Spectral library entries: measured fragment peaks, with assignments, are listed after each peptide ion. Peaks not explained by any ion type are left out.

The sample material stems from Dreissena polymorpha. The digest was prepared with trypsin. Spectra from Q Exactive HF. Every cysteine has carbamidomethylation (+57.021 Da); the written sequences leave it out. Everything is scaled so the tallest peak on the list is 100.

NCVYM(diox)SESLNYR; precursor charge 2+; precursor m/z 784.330
1194.5059/100 [y9] 275.0803/74 [b2] 1031.4464/49 [y8] 868.4183/38 [y7]
1293.5793/38 [y10] 374.1499/30 [b3] 652.3416/22 [y5] 136.0756/16 [immonium Y]
175.1191/14 [y1] 452.2232/9 [y3] 338.1814/7 [y2] 247.0844/7 [a2]
781.3819/7 [y6] 258.0528/6 [b2-NH3] 133.0428/5 [immonium C(cam)] 357.1229/5 [b3-NH3]
Match probability: 0.90

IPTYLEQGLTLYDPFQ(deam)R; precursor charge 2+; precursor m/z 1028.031
548.2822/100 [y4] 1210.6082/28 [y10] 1467.7135/20 [y12] 1040.5027/19 [y8]
475.2552/18 [b4] 1338.6647/17 [y11] 362.1702/17 [int(PTY)] 175.1185/15 [y1]
1580.7891/13 [y13] 447.2588/11 [a4] 344.1592/11 [int(PTY-H2O)] 826.3729/11 [y6]
199.1065/10 [int(PT)] 211.1432/10 [b2] 183.1488/10 [a2] 939.4589/9 [y7]
1153.5967/8 [y9] 1844.8938/8 [y15] 1743.8390/7 [y14] 663.3132/7 [y5]
197.1281/6 [int(LT-H2O)] 312.1910/6 [b3] 717.3800/6 [b6] 294.1799/6 [b3-H2O]
531.2545/6 [y4-NH3] 181.0970/5 [int(PT-H2O)] 902.4606/5 [b8] 457.2454/5 [b4-H2O]
171.1130/5 [int(GL)] 243.1332/5 [int(LE)] 258.1079/5 [int(EQ)] 1449.6947/4 [y12-H2O]
249.1593/4 [int(YL-CO)] 215.1389/3 [int(LT)] 277.1539/3 [int(YL)] 845.4424/3 [b7]
245.1302/3 [int(PF)] 1320.6466/2 [y11-H2O]
Match probability: 0.95